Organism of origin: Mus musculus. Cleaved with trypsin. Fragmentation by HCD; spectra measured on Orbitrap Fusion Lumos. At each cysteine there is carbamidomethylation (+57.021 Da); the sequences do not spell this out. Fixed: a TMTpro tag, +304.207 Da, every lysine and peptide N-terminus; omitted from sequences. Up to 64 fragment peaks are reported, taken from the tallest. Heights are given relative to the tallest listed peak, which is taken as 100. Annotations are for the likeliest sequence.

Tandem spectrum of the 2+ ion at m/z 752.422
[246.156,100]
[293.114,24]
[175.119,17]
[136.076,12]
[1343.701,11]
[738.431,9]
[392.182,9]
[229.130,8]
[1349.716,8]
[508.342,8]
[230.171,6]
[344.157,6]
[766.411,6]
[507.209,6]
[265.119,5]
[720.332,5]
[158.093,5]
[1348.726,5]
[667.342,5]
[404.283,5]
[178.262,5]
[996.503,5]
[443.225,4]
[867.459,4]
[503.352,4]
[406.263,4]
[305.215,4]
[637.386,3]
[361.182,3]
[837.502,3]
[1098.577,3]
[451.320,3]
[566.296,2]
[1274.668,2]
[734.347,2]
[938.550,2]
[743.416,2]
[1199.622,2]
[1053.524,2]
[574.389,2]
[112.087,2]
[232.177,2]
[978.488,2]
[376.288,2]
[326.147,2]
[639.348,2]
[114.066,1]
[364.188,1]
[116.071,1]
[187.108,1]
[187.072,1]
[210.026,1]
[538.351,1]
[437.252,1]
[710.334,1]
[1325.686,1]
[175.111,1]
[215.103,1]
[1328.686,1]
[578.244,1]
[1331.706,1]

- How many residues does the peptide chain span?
  A total of 8 residues.

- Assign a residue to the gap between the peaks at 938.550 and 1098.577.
  Between the peaks lies a gap of 160.027, matching cysteine (C) with carbamidomethylation, for which the residue mass is 160.031.

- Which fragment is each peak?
  305.22 -> cleaved tag, 406.26 -> b1, 451.32 -> y1, 508.34 -> y2, 566.30 -> b2, 637.39 -> y3, 639.35 -> a3, 667.34 -> b3, 738.43 -> y4, 743.42 -> precursor-H2O^2, 766.41 -> b4, 837.50 -> y5, 867.46 -> b5, 938.55 -> y6, 978.49 -> b6-H2O, 996.50 -> b6, 1053.52 -> b7, 1098.58 -> y7

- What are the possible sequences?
  TCTVTEGK
Confidence in the match: secure
Could also be: -